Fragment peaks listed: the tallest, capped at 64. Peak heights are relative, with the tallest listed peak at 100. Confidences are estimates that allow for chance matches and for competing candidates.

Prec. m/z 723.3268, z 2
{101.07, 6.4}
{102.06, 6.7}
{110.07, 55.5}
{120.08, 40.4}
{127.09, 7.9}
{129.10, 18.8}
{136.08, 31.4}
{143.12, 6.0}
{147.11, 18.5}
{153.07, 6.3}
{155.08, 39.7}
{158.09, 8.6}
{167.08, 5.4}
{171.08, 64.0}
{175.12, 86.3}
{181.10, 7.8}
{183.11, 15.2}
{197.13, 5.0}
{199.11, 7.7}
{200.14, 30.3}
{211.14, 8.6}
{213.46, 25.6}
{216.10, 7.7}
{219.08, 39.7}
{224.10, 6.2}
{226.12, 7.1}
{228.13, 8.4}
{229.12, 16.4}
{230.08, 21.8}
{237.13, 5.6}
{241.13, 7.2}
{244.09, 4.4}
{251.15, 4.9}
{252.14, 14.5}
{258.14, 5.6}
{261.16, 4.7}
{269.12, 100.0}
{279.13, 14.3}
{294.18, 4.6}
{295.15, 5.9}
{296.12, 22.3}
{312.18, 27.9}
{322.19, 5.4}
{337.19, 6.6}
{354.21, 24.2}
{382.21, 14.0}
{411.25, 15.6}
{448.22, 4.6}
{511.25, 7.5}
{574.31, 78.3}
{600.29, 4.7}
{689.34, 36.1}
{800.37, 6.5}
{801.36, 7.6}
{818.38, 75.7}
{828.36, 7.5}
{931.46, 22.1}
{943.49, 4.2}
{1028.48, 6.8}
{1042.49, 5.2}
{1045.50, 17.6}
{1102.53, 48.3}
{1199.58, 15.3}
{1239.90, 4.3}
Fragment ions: y1 at 175.12, y2 at 312.18, y3 at 411.25, y4 at 574.31, y5 at 689.34, y6 at 818.38, y7 at 931.46, y8 at 1045.50, y9 at 1102.53, y10 at 1199.58, y10++ at 600.29, y1-NH3 at 158.09, y2-NH3 at 295.15, y6-H2O at 800.37, y8-NH3 at 1028.48, a2 at 219.08, int(PG-CO) at 127.09, int(PG) at 155.08, int(NI-CO) at 200.14, int(NI) at 228.13, int(VH) at 237.13, int(PGN) at 269.12, int(PGNI) at 382.21, int(PGNIE) at 511.25, imm. E at 102.06, imm. H at 110.07, imm. Y at 136.08
Possible peptides:
1. DMPGNIEDYVHR, probability 99%
Elemental formula: C61H92N18O21S | Calculated mass: 1444.6405 Da | Intensity explained: 64% | Bond coverage: 10 of 11 | Stretches of unproven order: D1-M2

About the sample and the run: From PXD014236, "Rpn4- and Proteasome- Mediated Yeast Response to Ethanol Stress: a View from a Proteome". This sample is of Saccharomyces cerevisiae origin. Sample conditions: medium: YPD. Peptides were produced with trypsin as the protease. Analysis was carried out on Q Exactive HF.